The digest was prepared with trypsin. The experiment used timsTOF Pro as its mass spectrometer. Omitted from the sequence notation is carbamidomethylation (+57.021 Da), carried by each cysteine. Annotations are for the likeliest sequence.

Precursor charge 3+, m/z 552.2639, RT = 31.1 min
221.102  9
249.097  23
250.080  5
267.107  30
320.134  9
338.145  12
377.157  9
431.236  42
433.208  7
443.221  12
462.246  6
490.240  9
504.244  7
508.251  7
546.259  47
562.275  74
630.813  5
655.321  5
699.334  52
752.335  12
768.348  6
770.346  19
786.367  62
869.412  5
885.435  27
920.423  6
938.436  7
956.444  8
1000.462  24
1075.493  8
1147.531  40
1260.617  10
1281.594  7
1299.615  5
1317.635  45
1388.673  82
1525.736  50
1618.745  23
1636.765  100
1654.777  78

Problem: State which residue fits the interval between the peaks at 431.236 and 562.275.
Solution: The step is 131.039; methionine (M) has residue mass 131.040 and matches it.

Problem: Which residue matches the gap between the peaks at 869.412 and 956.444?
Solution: A difference of 87.032 is observed; it matches serine (S), residue mass 87.032.

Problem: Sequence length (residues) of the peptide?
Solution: Its length is 15 residues.

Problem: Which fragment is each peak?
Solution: 431.236: y(4)+ | 562.275: y(5)+ +M | 699.334: y(6)+ +H | 786.367: y(7)+ +S | 885.435: y(8)+ +V | 443.221: y(8)++ | 1000.462: y(9)+ +D | 1147.531: y(10)+ +F | 1260.617: y(11)+ +L | 630.813: y(11)++ | 1317.635: y(12)+ +G | 1388.673: y(13)+ +A | 1525.736: y(14)+ +H | 267.107: b(2)+ +EH | 338.145: b(3)+ +A | 508.251: b(5)+ +GL | 655.321: b(6)+ +F | 770.346: b(7)+ +D | 869.412: b(8)+ +V | 956.444: b(9)+ +S | 1299.615: y(12)-H2O+ | 249.097: b(2)-H2O+ | 320.134: b(3)-H2O+ | 377.157: b(4)-H2O+ | 490.240: b(5)-H2O+ | 752.335: b(7)-H2O+ | 938.436: b(9)-H2O+ | 1075.493: b(10)-H2O+ | 546.259: precursor-H2O+++ | 1654.777: precursor+ | 433.208: internal GLFD

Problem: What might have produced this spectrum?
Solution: EHAGLFDVSHMGQAR
Match confidence: firm, 99%